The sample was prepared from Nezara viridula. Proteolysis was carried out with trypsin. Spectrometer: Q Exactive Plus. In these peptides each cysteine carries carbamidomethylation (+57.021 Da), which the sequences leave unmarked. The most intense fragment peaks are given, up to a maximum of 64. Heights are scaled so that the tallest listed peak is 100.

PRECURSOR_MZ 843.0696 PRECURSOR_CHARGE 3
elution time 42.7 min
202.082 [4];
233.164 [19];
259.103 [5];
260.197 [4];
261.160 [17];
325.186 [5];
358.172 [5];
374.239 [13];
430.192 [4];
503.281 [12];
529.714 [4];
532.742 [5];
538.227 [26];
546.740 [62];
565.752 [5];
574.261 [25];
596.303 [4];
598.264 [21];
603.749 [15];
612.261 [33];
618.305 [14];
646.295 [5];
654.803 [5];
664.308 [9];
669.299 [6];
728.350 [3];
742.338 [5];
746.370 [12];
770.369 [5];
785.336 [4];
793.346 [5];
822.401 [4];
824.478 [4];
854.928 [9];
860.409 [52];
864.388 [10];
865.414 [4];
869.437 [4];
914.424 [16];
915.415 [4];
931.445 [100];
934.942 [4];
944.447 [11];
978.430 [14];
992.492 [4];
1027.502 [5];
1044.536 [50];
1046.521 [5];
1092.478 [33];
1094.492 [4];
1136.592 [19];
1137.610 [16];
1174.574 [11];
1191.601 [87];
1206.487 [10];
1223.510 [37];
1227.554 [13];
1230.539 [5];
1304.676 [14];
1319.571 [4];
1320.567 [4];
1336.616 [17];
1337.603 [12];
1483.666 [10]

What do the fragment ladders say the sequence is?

From precursor m/z 843.0696 and charge 3+, the neutral mass comes to 2526.187 Da.

Beginning at water plus a proton (19.018), read the y ions from the C-terminus:
y2 260.197: +241.179 = a gap consistent with K + L/I
y3 374.239: +114.042 = N
y4 503.281: +129.042 = E
y5 618.305: +115.024 = D
y6 746.370: +128.065 = Q
y7 860.409: +114.039 = N
y8 931.445: +71.036 = A
y9 1044.536: +113.091 = L/I
y10 1191.601: +147.065 = F
y11 1304.676: +113.075 = L/I
End of the y ladder to MH+: 1222.52 = residues left unassigned

Reading from the N-terminal end, the b series starts at a proton (1.007):
b 664.308: +663.301 = residues left unassigned
b 793.346: +129.038 = E
b 864.388: +71.042 = A
b 978.430: +114.042 = N
b 1092.478: +114.048 = N
b 1223.510: +131.032 = M
b 1483.666: +260.156 = a gap consistent with F + L/I

The steps fix {663.301}EANNMLFLANQDEN{241.179}, where a mass stands for residues that they leave open. Any L could be I.

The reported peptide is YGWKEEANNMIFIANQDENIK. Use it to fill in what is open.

The gap of 663.301 is YGWKE, calculated 663.302.
The gap of 241.179 is IK, calculated 241.179.
Peptide mass: 2526.185 Da (calculated).

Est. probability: 99%
Labelled peaks:
- internal-IF-28, 233.164
- y2, 260.197
- internal-IF, 261.160
- y3, 374.239
- y4, 503.281
- b9-17^2, 538.227
- b9^2, 546.740
- y10^2, 596.303
- b10-17^2, 603.749
- b10^2, 612.261
- y5, 618.305
- b5-18, 646.295
- b5, 664.308
- y6-18, 728.350
- b12^2, 742.338
- y6, 746.370
- b6, 793.346
- y7, 860.409
- b7, 864.388
- y8-17, 914.424
- y8, 931.445
- b8, 978.430
- y9-17, 1027.502
- y9, 1044.536
- b9, 1092.478
- y10-17, 1174.574
- y10, 1191.601
- b10-17, 1206.487
- b10, 1223.510
- y11, 1304.676
- b11-17, 1319.571
- b11-17 iso1, 1320.567
- b12, 1483.666